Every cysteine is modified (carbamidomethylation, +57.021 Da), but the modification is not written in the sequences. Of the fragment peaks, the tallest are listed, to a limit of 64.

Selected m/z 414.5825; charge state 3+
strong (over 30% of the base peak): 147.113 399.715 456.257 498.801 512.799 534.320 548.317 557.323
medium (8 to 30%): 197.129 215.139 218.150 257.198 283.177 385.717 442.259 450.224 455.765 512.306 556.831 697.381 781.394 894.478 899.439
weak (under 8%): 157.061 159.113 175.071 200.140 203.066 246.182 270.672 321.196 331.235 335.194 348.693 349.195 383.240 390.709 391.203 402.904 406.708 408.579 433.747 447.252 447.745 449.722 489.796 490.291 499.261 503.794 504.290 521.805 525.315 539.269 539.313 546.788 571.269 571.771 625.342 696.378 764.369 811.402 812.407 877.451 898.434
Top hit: QRVREEILAK 0.99
PTMs: none; Chemical formula: C53H96N18O16; Theoretical neutral mass: 1240.7252 Da; Share of listed intensity explained: 51%; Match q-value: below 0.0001; Precursor neutral mass: 1240.726 Da; Order not shown by the fragments: Q1-R4
Fragment ions: 512.80 b8^2+ | 548.32 b9^2+ | 399.72 b6^2+ | 456.26 b7^2+ | 147.11 y1 | 218.15 y2 | 894.48 b7-17 | 781.39 b6-17 | 408.58 parent-18^3+ | 504.29 b8-17^2+ | 503.79 b8-18^2+ | 539.31 b9-18^2+ | 391.20 b6-17^2+ | 447.75 b7-17^2+ | 335.19 b5^2+ | 390.71 b6-18^2+ | 200.14 y2-18 | 270.67 b4^2+ | 331.24 y3 | 447.25 b7-18^2+
Likely also present: ELVSDANQHVK [z=3] - 246.18 y2 | 383.24 y3 | 625.34 y5 | 696.38 y6 | 811.40 y7 | 898.43 y8

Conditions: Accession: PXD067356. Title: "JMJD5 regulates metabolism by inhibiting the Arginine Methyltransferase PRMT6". Organisms in this study: Homo sapiens and Mus musculus. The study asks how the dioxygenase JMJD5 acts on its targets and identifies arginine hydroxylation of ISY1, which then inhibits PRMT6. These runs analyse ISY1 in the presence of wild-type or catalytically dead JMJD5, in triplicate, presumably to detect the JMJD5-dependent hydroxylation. Sample details: genotype: JMJD5 wild type. The digest was prepared with trypsin. For these measurements the instrument was Orbitrap Fusion Lumos and fragmentation was done by HCD.